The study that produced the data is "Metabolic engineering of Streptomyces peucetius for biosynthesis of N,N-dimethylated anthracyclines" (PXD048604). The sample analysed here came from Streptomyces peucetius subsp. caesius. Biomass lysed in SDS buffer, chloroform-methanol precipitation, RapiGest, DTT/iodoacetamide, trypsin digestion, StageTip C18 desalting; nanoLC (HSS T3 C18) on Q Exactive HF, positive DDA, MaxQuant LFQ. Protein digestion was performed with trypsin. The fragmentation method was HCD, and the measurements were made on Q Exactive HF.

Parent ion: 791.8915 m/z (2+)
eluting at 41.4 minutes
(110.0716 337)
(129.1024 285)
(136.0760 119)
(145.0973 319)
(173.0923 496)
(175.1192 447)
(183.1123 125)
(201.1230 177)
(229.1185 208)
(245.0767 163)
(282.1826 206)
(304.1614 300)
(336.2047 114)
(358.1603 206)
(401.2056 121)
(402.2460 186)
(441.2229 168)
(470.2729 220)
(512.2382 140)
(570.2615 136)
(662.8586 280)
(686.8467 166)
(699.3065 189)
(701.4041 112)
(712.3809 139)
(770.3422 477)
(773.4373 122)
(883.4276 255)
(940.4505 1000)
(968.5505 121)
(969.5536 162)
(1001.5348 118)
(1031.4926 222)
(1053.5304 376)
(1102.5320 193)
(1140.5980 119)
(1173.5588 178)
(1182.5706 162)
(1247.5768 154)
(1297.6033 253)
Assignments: y1 at 175.1192; y2 at 304.1614; y3 at 441.2229; y4 at 570.2615; y5 at 699.3065; y6 at 770.3422; y7 at 883.4276; y8 at 940.4505; y9 at 1053.5304; y10 at 1182.5706; y11 at 1297.6033; b2 at 173.0923; b4 at 401.2056; b5-H2O at 512.2382; a2 at 145.0973; internal-LD-CO at 201.1230; internal-LD at 229.1185; internal-DE at 245.0767; internal-LDE at 358.1603; imm. H at 110.0716
Call: TALDELGLAEEHER
Conf.: 99%
Alternative assignments: -
Molecular formula: C66H107N19O26
Error: +3.1 ppm
Intensity explained: 64%
Bond coverage: 12 of 13
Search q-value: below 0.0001
Observed mass: 1581.768 Da
Order not shown by the fragments: T1-A2